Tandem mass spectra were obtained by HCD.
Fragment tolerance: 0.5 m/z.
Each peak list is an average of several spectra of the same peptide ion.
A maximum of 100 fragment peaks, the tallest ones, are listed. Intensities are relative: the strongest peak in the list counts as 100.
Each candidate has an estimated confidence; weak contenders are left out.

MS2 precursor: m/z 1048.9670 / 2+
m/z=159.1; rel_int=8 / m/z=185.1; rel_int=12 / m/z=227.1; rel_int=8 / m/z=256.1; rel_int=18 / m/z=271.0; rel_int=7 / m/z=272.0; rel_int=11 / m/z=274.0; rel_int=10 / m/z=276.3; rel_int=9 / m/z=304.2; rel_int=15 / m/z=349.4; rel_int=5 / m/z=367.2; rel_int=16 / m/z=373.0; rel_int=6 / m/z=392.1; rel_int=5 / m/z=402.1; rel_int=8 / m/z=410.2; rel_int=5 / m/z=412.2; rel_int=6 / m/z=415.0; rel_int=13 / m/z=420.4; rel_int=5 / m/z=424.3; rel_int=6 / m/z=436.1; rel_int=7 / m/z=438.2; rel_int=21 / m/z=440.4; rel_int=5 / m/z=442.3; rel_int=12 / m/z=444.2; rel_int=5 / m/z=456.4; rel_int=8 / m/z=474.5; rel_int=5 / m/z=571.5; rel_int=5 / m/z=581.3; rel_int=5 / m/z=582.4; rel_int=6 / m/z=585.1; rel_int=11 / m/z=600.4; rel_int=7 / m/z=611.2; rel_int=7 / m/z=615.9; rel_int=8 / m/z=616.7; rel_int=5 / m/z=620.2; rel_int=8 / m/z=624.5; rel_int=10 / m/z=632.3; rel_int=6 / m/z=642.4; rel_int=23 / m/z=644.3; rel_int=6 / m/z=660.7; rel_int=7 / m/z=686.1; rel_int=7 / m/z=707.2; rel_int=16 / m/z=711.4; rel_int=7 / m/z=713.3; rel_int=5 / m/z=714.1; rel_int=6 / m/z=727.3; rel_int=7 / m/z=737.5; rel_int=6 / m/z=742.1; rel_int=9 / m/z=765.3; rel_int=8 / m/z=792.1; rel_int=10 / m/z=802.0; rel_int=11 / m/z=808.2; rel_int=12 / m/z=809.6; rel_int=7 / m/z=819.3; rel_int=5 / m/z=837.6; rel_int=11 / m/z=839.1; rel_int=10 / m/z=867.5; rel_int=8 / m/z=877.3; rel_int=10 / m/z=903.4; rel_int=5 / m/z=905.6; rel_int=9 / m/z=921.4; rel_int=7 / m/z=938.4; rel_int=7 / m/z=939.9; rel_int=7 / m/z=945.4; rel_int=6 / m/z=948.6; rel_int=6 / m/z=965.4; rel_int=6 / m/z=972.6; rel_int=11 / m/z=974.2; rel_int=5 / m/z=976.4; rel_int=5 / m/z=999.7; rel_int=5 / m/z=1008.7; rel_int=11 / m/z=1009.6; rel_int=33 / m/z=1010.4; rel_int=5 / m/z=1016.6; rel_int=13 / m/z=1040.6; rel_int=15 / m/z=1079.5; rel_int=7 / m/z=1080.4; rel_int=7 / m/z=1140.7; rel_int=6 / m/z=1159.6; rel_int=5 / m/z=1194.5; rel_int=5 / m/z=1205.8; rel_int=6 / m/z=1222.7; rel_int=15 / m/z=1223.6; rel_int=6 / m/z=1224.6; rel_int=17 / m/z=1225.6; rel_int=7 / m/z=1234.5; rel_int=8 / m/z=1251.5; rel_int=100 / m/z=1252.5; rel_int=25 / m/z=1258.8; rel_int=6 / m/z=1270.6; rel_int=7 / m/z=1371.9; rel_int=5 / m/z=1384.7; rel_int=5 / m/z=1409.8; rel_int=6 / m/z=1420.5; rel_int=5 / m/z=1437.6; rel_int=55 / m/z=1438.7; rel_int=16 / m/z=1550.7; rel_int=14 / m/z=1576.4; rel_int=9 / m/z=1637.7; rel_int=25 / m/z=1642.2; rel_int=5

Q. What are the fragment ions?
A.
- 304.2: y2 +ER
- 620.2: y5 +SND
- 707.2: y6 +S
- 808.2: y7 +T
- 1009.6: y9 +SN
- 1080.4: y10 +A
- 1194.5: y11 +N
- 1251.5: y12 +G
- 1437.6: y13 +W
- 1550.7: y14 +L
- 1637.7: y15 +S
- 402.1: y3-NH3
- 1234.5: y12-NH3
- 1420.5: y13-NH3
- 185.1: b2-H2O
- 256.1: b3-H2O
- 442.3: b4-H2O
- 642.4: b6-H2O
- 159.1: imm. W
- 1010.4: y9 13C
- 1252.5: y12 13C
- 1438.7: y13 13C

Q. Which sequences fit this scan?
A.
1. TTAWSLWGNASNTSSNDER [99%]

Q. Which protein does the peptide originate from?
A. Uncharacterized protein YdiY (ydiY, P76206), residues 75 to 93.